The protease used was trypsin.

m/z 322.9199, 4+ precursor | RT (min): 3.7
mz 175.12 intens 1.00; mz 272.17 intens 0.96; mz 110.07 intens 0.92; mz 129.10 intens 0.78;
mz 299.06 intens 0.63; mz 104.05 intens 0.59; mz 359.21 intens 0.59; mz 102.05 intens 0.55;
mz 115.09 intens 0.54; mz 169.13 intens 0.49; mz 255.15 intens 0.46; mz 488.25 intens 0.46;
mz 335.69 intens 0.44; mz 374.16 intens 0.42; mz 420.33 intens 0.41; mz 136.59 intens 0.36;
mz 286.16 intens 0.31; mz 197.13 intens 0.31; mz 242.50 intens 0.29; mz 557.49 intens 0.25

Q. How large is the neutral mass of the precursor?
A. That works out to 1287.650 Da: (m/z − 1.00728) × 4.

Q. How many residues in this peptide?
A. 11 residues in total.

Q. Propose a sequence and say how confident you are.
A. KHHAPVMESPR
Estimated confidence: almost certain, 99%

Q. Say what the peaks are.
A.
175.12	y1
272.17	y2
136.59	y2^2+
359.21	y3
488.25	y4
286.16	b5^2+
335.69	b6^2+
255.15	y2-17
169.13	internal PV-28
197.13	internal PV
102.05	imm(E)
104.05	imm(M)
110.07	imm(H)

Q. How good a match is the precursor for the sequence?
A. Calculated m/z: 322.9199; error: -0.1 ppm.

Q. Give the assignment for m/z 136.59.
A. The ion y2^2+ gives the peak at m/z 136.59; it corresponds to the last 2 residues (PR), charge 2+.